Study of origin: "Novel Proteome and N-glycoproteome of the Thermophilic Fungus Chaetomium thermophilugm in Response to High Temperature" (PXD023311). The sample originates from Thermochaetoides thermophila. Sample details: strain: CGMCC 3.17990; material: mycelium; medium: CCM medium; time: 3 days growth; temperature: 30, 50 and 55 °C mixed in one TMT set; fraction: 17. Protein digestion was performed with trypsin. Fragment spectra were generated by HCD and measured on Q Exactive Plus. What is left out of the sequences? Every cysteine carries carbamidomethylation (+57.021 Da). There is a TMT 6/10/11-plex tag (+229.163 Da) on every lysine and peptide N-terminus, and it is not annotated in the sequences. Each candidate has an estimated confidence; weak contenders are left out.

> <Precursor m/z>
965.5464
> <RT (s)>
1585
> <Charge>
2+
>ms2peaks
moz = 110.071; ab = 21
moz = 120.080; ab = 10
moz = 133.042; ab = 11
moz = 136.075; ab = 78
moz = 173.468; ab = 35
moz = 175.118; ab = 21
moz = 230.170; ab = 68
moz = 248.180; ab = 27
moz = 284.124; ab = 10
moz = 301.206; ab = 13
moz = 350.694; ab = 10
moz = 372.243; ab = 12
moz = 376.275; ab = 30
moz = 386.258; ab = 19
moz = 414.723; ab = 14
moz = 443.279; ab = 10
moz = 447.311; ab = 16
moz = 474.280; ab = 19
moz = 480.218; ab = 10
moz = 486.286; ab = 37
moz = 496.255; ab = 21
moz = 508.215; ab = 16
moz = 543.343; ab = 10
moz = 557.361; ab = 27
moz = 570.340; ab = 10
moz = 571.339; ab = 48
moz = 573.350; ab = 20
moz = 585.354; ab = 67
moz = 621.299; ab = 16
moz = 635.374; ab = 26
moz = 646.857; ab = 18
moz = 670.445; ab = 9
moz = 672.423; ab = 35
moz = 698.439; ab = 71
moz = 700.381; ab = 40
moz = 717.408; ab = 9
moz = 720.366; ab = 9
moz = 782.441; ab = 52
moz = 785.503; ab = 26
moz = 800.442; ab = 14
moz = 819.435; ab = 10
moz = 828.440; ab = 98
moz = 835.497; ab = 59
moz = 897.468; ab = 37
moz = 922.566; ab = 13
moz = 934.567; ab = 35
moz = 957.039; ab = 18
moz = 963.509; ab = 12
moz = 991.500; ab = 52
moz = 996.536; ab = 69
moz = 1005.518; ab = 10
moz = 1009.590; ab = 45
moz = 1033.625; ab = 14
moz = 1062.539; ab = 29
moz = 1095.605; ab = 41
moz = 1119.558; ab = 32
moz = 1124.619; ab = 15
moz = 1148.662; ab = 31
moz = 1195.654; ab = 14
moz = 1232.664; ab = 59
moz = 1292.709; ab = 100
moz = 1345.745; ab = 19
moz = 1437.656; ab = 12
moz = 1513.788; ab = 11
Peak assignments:
  698.439 b5
  996.536 y7
  230.170 whole tag
  585.354 b4
  835.497 b6
  1232.664 y9
  782.441 y5
  1095.605 y8
  897.468 y6
  486.286 b3
  934.567 b7
  1148.662 b9
  376.275 y1
  557.361 a4
  635.374 y4
  110.071 Imm-H
  1345.745 y10
  957.039 parent-NH3²⁺
  447.311 y2
  1033.625 b8
  301.206 b1
  372.243 b2
  120.080 Imm-F
  670.445 a5
Rank 1: AANVIHVVDFGMAK, probability 99%
PTMs: only the fixed ones; Chemical formula: C82[13C]8H146N20[15N]2O22S; Calculated mass: 1929.0912 Da; Bond coverage: 12 of 13; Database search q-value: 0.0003; Taxon: Chaetomium thermophilum; Observed mass: 1929.078 Da; Residues whose order the peaks leave open: G11-M12